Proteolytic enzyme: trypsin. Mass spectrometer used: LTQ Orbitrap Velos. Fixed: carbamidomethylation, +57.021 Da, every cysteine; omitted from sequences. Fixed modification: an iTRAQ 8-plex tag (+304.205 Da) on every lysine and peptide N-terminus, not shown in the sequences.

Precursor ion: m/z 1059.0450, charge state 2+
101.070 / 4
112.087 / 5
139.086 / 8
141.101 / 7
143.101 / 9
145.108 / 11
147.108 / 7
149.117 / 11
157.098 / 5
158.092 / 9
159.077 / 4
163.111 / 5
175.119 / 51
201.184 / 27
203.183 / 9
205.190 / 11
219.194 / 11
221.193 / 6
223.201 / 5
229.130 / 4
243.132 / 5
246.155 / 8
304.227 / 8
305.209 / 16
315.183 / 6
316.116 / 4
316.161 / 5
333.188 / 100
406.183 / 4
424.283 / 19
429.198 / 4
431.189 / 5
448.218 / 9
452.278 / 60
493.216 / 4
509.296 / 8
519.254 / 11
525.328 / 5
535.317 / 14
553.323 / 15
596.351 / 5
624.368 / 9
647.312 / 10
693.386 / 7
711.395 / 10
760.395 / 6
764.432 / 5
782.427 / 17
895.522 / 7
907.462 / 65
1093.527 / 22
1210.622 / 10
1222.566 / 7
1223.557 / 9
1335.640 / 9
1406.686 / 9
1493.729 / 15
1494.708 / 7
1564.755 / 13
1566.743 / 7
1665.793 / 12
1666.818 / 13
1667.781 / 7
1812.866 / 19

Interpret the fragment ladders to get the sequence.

In neutral form, the 2+ precursor at m/z 1059.0450 has a mass of 2116.075 Da.

y series (read from the C-terminus; start 19.018, water plus a proton):
y1 175.119: +156.101 = R
y2 246.155: +71.036 = A
y3 333.188: +87.033 = S
y4 448.218: +115.030 = D
y5 519.254: +71.036 = A
y6 647.312: +128.058 = Q
y7 760.395: +113.083 = L/I
y8 907.462: +147.067 = F
y ion 1093.527: +186.065 = a gap, perhaps W, or A + D, or E + G
y ion 1222.566: +129.039 = E
y ion 1335.640: +113.074 = L/I
y ion 1406.686: +71.046 = A
y ion 1493.729: +87.043 = S
y ion 1564.755: +71.026 = A
y ion 1665.793: +101.038 = T
MH+ exceeds the last y ion by 451.29, corresponding to F with the terminal +304.21

The b series is read from the N-terminus and starts from a proton (1.007):
b1 452.278: +451.271 = F with the terminal +304.21
b2 553.323: +101.045 = T
b3 624.368: +71.045 = A
b4 711.395: +87.027 = S
b5 782.427: +71.032 = A
b6 895.522: +113.095 = L/I
b ion 1210.622: +315.100 = a stretch that the mass alone does not identify

Reading, N- to C-terminus: FTASALE[186.065]FLQADSAR (unresolved stretches are given as masses). I and L are not distinguished.

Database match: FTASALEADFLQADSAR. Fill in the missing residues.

186.065 Da is AD, whose residues add up to 186.064.
The whole peptide comes to 2116.074 Da, against 2116.075 measured.

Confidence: 99%
What each peak is: 101.070 immonium Q, 112.087 immonium R-NH3, 158.092 y1-NH3+, 159.077 internal AS, 175.119 y1+, 229.130 y2-NH3+, 243.132 internal LE, 246.155 y2+, 315.183 y3-H2O+, 316.116 internal EAD, 316.161 y3-NH3+, 333.188 y3+, 424.283 a1+, 429.198 internal LEAD, 431.189 y4-NH3+, 448.218 y4+, 452.278 b1+, 519.254 y5+, 525.328 a2+, 535.317 b2-H2O+, 553.323 b2+, 624.368 b3+, 647.312 y6+, 693.386 b4-H2O+, 711.395 b4+, 760.395 y7+, 764.432 b5-H2O+, 782.427 b5+, 895.522 b6+, 907.462 y8+, 1093.527 y10+, 1210.622 b9+, 1222.566 y11+, 1335.640 y12+, 1406.686 y13+, 1493.729 y14+, 1564.755 y15+, 1665.793 y16+